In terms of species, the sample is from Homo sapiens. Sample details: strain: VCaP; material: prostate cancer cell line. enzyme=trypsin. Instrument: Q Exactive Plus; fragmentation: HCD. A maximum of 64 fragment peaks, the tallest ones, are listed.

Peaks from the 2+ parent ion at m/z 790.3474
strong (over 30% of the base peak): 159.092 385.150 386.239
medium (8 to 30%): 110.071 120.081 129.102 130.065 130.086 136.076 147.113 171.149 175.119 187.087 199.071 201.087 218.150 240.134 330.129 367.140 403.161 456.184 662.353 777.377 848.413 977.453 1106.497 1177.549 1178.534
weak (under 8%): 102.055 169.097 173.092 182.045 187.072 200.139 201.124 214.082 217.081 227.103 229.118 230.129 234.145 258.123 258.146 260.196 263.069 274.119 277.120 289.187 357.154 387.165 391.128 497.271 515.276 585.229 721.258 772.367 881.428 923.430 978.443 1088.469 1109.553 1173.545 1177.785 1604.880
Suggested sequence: ESWAEEADFEPAAK
Match probability: 0.99
PTMs: none
Formula: C70H98N16O26
Calculated mass: 1578.6838 Da
Mass error: -2.3 ppm
Bonds covered: 12 of 13
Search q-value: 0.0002
Protein match: Zinc finger protein 618 (ZNF618, Q5T7W0)
Residues: 838-851
Assigned peaks:
- 386.239: y4
- 159.092: immonium W
- 385.150: b3-H2O
- 848.413: y8
- 129.102: y1-H2O
- 1106.497: y10
- 977.453: y9
- 147.113: y1
- 662.353: y6
- 120.081: immonium F
- 456.184: b4-H2O
- 218.150: y2
- 240.134: internal PAA
- 201.087: internal AE
- 777.377: y7
- 130.086: y1-NH3
- 330.129: internal AEE
- 199.071: b2-H2O
- 403.161: b3
- 201.124: y2-NH3
- 230.129: internal WA-CO
- 102.055: a1
- 169.097: internal PA
- 173.092: internal AE-CO
- 497.271: y5-H2O
- 515.276: y5
- 200.139: y2-H2O
- 274.119: internal SW
- 289.187: y3
- 387.165: internal WAE
- 585.229: b5-H2O
- 277.120: internal FE
- 187.072: internal AD
- 258.123: internal WA
- 217.081: b2
- 227.103: internal EP